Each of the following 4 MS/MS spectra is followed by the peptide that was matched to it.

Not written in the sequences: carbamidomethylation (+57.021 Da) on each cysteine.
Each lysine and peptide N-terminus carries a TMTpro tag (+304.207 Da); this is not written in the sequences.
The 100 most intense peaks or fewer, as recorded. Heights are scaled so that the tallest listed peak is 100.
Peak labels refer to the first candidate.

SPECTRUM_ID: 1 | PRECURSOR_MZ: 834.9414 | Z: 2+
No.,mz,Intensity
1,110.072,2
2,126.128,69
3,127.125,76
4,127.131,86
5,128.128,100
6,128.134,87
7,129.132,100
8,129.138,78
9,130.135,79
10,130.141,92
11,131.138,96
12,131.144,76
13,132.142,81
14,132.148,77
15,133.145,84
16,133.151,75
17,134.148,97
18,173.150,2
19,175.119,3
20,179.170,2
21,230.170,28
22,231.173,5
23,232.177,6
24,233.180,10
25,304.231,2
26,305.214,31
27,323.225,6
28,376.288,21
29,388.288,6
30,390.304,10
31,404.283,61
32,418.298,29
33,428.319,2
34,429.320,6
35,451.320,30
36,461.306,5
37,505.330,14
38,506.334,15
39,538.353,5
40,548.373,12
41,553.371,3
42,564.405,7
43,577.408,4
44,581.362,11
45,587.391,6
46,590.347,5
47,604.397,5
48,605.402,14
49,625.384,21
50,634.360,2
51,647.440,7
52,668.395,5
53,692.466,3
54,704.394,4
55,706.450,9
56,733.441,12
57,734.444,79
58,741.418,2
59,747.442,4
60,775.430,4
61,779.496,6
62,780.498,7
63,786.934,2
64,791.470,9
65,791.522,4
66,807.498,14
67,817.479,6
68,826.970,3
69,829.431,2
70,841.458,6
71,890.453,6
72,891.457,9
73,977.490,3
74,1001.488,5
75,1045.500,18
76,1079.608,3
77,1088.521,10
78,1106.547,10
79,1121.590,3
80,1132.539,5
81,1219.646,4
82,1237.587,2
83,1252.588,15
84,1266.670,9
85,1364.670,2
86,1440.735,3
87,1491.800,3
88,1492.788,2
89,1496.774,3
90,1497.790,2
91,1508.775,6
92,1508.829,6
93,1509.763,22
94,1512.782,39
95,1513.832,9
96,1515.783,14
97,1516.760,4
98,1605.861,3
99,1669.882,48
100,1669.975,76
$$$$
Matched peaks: 129.132 (reporter); 128.128 (reporter); 134.148 (reporter); 131.138 (reporter); 130.141 (reporter); 128.134 (reporter); 127.131 (reporter); 133.145 (reporter); 132.142 (reporter); 130.135 (reporter); 129.138 (reporter); 132.148 (reporter); 131.144 (reporter); 127.125 (reporter); 133.151 (reporter); 126.128 (reporter); 305.214 (intact tag); 451.320 (y1); 418.298 (b1); 625.384 (y3); 581.362 (b2); 1088.521 (y7); 390.304 (a1); 841.458 (y5); 538.353 (y2); 1001.488 (y6); 668.395 (b3); 553.371 (a2)
Assignment: LYSCTDSSK 0.90
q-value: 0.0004 | Protein match: Voltage-dependent L-type calcium channel subunit alpha (LOC103062045, A0A9F5II00) | Protein's organism: Python bivittatus

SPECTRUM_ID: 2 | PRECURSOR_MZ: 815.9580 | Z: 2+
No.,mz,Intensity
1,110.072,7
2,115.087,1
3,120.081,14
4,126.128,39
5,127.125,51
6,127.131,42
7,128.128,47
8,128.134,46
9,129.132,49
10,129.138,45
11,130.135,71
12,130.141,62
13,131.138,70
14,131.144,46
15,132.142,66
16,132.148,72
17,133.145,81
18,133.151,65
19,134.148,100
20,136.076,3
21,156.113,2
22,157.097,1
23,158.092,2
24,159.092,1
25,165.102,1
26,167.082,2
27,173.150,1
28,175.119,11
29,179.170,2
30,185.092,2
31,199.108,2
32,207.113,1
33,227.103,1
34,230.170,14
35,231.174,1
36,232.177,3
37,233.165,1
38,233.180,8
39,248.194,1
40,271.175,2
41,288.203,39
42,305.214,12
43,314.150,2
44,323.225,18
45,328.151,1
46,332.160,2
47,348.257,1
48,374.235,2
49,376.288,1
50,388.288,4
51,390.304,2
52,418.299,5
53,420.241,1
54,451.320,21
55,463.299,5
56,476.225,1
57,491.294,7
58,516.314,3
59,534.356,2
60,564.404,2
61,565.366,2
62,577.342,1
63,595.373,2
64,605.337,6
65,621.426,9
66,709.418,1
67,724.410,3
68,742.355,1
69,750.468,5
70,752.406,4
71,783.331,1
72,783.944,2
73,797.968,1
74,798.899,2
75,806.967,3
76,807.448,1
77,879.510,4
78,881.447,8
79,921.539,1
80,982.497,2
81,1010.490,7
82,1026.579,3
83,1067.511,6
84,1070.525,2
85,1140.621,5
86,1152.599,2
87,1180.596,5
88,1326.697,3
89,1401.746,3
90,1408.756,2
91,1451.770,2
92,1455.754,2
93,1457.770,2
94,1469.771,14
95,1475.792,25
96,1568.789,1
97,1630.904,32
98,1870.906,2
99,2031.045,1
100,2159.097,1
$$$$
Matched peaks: 134.148 (reporter); 133.145 (reporter); 132.148 (reporter); 130.135 (reporter); 131.138 (reporter); 132.142 (reporter); 133.151 (reporter); 130.141 (reporter); 127.125 (reporter); 129.132 (reporter); 128.128 (reporter); 131.144 (reporter); 128.134 (reporter); 129.138 (reporter); 127.131 (reporter); 126.128 (reporter); 1630.904 (precursor); 451.320 (y1); 120.081 (imm. F); 305.214 (intact tag); 621.426 (y3); 881.447 (b4); 491.294 (b1); 1010.490 (b5); 1067.511 (b6); 605.337 (b2); 1180.596 (b7); 463.299 (a1); 1140.621 (y7); 750.468 (y4); 752.406 (b3); 879.510 (y5); 1026.579 (y6); 724.410 (a3); 1152.599 (a7); 564.404 (y2); 982.497 (a5); 159.092 (imm. W); 577.342 (a2); 807.448 (precursor-NH3++)
Assignment: WNFEEGIK 0.99
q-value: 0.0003 | Protein match: Pre-mRNA-processing factor 39 (LOC103063450, A0A9F2R8J3) | Protein's organism: Python bivittatus

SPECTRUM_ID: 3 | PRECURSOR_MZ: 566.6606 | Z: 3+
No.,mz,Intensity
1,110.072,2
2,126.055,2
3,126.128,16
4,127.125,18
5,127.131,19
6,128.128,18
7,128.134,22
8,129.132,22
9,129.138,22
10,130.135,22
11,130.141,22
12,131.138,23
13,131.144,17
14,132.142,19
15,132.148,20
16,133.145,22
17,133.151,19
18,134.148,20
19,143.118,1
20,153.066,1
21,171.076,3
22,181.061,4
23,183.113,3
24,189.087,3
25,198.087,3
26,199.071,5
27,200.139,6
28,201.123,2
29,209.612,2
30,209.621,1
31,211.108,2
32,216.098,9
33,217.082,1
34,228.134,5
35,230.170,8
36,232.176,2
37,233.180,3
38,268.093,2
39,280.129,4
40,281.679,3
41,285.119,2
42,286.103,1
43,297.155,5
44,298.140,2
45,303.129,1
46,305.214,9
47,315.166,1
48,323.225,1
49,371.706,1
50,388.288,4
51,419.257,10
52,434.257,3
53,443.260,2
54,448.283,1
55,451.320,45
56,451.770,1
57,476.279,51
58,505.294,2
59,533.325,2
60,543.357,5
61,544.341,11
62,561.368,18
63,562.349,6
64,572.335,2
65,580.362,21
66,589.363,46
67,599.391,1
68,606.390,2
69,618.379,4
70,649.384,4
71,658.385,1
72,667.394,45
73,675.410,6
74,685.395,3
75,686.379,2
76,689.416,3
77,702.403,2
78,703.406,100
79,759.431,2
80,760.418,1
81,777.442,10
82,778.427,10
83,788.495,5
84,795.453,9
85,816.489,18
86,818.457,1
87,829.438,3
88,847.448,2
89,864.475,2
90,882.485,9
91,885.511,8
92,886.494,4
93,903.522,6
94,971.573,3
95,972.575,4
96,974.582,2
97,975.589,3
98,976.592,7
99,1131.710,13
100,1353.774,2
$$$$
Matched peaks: 703.406 (b4); 476.279 (b2); 589.363 (b3); 451.320 (y1); 667.394 (y3); 131.138 (reporter); 130.141 (reporter); 128.134 (reporter); 133.145 (reporter); 129.132 (reporter); 130.135 (reporter); 129.138 (reporter); 580.362 (y2); 132.148 (reporter); 134.148 (reporter); 132.142 (reporter); 133.151 (reporter); 127.131 (reporter); 561.368 (a3); 127.125 (reporter); 128.128 (reporter); 816.489 (b5); 131.144 (reporter); 126.128 (reporter); 778.427 (y4-NH3); 419.257 (b1); 777.442 (y4-H2O); 216.098 (internal SQ); 882.485 (y5); 305.214 (intact tag); 795.453 (y4); 885.511 (b6-H2O); 903.522 (b6); 200.139 (internal IN-CO); 675.410 (a4); 562.349 (y2-H2O); 199.071 (internal SE-H2O); 297.155 (internal NLS-H2O); 788.495 (a5); 228.134 (internal IN); 886.494 (b6-NH3); 649.384 (y3-H2O); 198.087 (internal SQ-H2O); 685.395 (b4-H2O); 183.113 (internal LS-H2O); 189.087 (internal SE-CO); 281.679 (y2-H2O++); 686.379 (b4-NH3); 864.475 (y5-H2O); 285.119 (internal SQS-H2O); 572.335 (b3-NH3); 201.123 (internal LS); 217.082 (internal SE); 303.129 (internal SQS); 315.166 (internal NLS); 448.283 (a2)
Assignment: NGINLSQSEK 0.99
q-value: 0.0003 | Protein match: Titin (TTN, A0A9F5I8Y1) | Protein's organism: Python bivittatus

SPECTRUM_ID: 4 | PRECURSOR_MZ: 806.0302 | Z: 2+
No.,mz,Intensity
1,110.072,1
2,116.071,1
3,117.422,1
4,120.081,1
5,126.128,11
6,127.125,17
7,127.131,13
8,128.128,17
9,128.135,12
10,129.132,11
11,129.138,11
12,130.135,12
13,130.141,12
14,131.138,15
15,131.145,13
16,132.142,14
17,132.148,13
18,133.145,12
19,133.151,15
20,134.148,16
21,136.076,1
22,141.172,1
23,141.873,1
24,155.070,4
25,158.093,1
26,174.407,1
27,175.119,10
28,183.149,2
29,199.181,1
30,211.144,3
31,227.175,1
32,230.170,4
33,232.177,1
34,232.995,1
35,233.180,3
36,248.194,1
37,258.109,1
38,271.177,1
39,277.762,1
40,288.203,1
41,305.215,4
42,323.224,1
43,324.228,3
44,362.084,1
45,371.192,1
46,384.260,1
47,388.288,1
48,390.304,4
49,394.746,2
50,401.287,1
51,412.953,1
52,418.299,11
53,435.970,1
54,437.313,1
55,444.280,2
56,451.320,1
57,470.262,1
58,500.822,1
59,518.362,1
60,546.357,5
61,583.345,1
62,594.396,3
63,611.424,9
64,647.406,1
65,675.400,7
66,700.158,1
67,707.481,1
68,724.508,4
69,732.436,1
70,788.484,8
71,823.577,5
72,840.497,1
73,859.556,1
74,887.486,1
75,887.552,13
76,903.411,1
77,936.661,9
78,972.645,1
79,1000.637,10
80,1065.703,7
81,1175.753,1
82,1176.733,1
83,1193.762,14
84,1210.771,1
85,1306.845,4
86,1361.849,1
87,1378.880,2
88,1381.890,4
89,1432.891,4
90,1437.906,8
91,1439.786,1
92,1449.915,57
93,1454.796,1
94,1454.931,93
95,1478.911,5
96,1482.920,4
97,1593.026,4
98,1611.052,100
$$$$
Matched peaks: 1611.052 (precursor); 128.128 (reporter); 127.125 (reporter); 134.148 (reporter); 133.151 (reporter); 131.138 (reporter); 1193.762 (y10); 132.142 (reporter); 132.148 (reporter); 887.552 (b5); 131.145 (reporter); 127.131 (reporter); 128.135 (reporter); 130.141 (reporter); 133.145 (reporter); 130.135 (reporter); 418.299 (b1); 129.132 (reporter); 126.128 (reporter); 129.138 (reporter); 175.119 (y1); 1000.637 (b6); 611.424 (y5); 936.661 (y8); 788.484 (b4); 675.400 (b3); 1065.703 (y9); 823.577 (y7); 546.357 (b2); 305.215 (intact tag); 724.508 (y6); 390.304 (a1); 324.228 (internal IPL); 594.396 (y5-NH3); 1210.771 (b8); 288.203 (y2); 271.177 (y2-NH3); 437.313 (internal IPLL); 401.287 (y3); 1176.733 (y10-NH3); 384.260 (y3-NH3); 158.093 (y1-NH3); 859.556 (a5); 707.481 (y6-NH3); 647.406 (a3); 1175.753 (y10-H2O); 371.192 (internal QEL); 470.262 (internal QELV); 972.645 (a6); 518.362 (a2)
Assignment: LQELVIPLLIR 0.99
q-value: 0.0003 | Protein match: Proline-, glutamic acid- and leucine-rich protein 1 (PELP1, A0A9F2REQ6) | Protein's organism: Python bivittatus

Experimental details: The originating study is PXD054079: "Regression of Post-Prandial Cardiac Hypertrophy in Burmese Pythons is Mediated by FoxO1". Sample origin: Python bivittatus. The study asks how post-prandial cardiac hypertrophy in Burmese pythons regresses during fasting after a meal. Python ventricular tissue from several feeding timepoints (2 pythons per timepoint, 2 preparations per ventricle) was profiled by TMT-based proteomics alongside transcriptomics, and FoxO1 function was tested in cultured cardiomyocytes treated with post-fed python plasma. Ventricle lysed in SDS buffer, reduced/alkylated, SP3 digestion with Lys-C/trypsin, TMTpro 16-plex labelling, high-pH reversed-phase fractionation into 12 fractions, nano C18 LC on Q Exactive HF-X, HCD MS2 data-dependent top-15. Protease for the digest: trypsin. Mass spectrometer: Q Exactive HF-X. Fragment m/z values are singly charged equivalents where a charge could be assigned, and as recorded otherwise.